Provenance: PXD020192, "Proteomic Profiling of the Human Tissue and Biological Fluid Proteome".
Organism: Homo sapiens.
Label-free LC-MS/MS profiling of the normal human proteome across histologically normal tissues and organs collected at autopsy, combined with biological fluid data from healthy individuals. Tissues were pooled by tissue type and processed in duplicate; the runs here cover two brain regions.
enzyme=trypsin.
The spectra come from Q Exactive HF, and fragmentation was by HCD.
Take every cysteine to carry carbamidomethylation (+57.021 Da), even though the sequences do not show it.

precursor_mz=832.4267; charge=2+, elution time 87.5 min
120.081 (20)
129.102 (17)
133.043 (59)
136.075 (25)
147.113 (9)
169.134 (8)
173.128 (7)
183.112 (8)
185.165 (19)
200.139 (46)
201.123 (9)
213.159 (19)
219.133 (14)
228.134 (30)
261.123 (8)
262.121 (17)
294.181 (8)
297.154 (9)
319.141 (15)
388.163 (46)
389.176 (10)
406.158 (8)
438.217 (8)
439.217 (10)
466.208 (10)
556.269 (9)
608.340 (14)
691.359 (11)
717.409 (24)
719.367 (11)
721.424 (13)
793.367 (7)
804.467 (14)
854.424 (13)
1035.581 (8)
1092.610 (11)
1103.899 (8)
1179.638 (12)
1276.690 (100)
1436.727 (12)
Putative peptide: NLCPSGSNIISNLFK
Probability correct: 0.99
Lower-ranked matches: nothing close
PTMs: only the fixed ones
Theoretical neutral mass: 1662.8399 Da
Precursor error: -0.7 ppm
Intensity explained: 62%
Bonds covered: 9 of 14
Protein match: CD81 antigen (CD81, P60033)
Residues: 173-187
Specificity: one end was not made by the enzyme
Stretches of unproven order: N1-L2, S7-I9, S11-L13
Peak assignments: 120.081 -> immonium F, 129.102 -> y1-H2O, 133.043 -> immonium C(cam), 147.113 -> y1, 173.128 -> internal-IS-CO, 183.112 -> internal-IS-H2O, 200.139 -> a2, 201.123 -> internal-IS, 228.134 -> b2, 294.181 -> y2, 388.163 -> b3, 556.269 -> internal-PSGSNI, 608.340 -> y5, 721.424 -> y6, 1035.581 -> y9, 1092.610 -> y10, 1179.638 -> y11, 1276.690 -> y12, 1436.727 -> y13